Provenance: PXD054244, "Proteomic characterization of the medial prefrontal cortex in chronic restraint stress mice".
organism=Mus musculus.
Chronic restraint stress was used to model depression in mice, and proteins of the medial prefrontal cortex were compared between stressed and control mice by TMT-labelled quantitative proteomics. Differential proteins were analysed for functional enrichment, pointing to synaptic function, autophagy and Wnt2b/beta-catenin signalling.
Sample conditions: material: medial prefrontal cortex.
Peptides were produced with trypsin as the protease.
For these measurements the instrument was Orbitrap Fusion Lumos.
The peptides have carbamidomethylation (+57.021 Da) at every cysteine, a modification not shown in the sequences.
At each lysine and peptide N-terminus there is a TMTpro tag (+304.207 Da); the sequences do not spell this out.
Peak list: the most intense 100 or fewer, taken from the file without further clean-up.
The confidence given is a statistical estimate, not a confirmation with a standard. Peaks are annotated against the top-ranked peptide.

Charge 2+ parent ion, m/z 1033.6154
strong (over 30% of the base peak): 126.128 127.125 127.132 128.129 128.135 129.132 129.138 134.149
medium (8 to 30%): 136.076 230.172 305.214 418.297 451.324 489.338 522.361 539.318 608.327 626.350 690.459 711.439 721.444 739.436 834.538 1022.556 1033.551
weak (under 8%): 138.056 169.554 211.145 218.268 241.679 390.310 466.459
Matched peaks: 126.128 -> reporter, 127.125 -> reporter, 127.132 -> reporter, 128.129 -> reporter, 128.135 -> reporter, 129.132 -> reporter, 129.138 -> reporter, 134.149 -> reporter, 211.145 -> int LP, 305.214 -> cleaved tag, 451.324 -> y1, 522.361 -> y2, 539.318 -> b2, 626.350 -> b3, 711.439 -> a4, 739.436 -> b4, 834.538 -> y5, 1022.556 -> b7
Potential peptides:
1. SFSLPADPILQAAK 99%
Mods: only the fixed ones
Formula: C83[13C]14H158N18[15N]4O26
Theoretical neutral mass: 2065.2069 Da
Precursor mass error: +4.5 ppm
Intensity explained: 85%
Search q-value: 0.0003
Species: Mus musculus
Observed mass: 2065.216 Da